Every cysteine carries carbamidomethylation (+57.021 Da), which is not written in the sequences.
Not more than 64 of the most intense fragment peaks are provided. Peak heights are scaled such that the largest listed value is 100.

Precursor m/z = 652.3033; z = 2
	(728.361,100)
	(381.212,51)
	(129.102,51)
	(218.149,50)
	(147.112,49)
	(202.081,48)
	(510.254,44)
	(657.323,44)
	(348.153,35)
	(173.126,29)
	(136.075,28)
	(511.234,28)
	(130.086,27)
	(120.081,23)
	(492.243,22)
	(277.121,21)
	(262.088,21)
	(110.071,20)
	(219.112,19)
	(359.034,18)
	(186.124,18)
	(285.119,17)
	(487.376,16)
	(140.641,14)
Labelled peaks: 120.081 -> F immonium, 129.102 -> y1-H2O, 130.086 -> y1-NH3, 136.075 -> Y immonium, 147.112 -> y1, 202.081 -> b2, 218.149 -> y2, 219.112 -> AF internal, 285.119 -> b3-CH4SO, 348.153 -> AFE internal, 381.212 -> y3, 492.243 -> y4-H2O, 510.254 -> y4, 657.323 -> y5, 728.361 -> y6
Putative IDs:
1. SNM(ox)NIAFEYAK (99%)
Chemical formula: C57H86N14O19S
Monoisotopic mass: 1302.5914 Da
Explained intensity: 77%
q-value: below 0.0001
From protein: Phosphoenolpyruvate carboxylase (ppc, Q04KL8)
Species: Streptococcus pneumoniae
Residues the ladder does not order: S1-N2, M3-I5

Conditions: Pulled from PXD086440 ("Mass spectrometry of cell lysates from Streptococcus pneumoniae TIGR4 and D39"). Species listed for the study: Streptococcus pneumoniae TIGR4 and Streptococcus pneumoniae D39. Cell lysates of Streptococcus pneumoniae strains TIGR4, a TIGR4 prp deletion mutant and D39 were fractionated by size-exclusion chromatography to identify an unknown protease. Protein bands from SDS-PAGE of the collected fractions were excised and identified by LC-MS/MS. The proteins were cleaved with trypsin. The instrument used was Q Exactive HF.